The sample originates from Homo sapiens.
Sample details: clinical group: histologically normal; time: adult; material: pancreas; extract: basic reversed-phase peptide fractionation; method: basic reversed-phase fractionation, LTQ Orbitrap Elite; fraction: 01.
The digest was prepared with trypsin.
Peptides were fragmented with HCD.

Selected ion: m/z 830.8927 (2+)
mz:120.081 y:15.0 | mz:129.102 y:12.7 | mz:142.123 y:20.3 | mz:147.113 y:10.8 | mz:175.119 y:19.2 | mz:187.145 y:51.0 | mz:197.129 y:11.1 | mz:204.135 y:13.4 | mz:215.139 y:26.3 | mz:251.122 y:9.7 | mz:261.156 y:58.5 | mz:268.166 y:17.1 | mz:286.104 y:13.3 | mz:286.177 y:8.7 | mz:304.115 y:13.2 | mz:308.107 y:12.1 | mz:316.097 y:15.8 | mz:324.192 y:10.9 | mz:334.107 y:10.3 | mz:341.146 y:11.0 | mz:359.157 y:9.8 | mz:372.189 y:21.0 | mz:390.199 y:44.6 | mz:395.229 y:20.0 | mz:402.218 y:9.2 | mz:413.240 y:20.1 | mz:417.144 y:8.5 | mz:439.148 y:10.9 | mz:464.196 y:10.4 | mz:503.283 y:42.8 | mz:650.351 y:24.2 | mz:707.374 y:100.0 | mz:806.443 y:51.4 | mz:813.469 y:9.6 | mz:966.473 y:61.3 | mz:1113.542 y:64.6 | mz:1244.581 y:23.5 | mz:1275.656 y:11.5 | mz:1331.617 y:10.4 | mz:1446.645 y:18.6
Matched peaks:
147.113 → y1
204.135 → y2
261.156 → y3
390.199 → y4
503.283 → y5
650.351 → y6
707.374 → y7
806.443 → y8
966.473 → y9
1113.542 → y10
1244.581 → y11
1331.617 → y12
1446.645 → y13
215.139 → b2
129.102 → y1-H2O
372.189 → y4-H2O
197.129 → b2-H2O
187.145 → a2
286.104 → internal TN(deam)S-H2O
304.115 → internal TN(deam)S
308.107 → internal FC(cam)
316.097 → internal N(deam)SM-H2O
334.107 → internal N(deam)SM
439.148 → internal MFC(cam)
464.196 → internal FC(cam)VG
120.081 → immonium F
Ranking:
* ITN(deam)SMFC(cam)VGFLEGGK - 99%
Molecular formula: C73H113N17O23S2 | Share of listed intensity explained: 80% | Species: Homo sapiens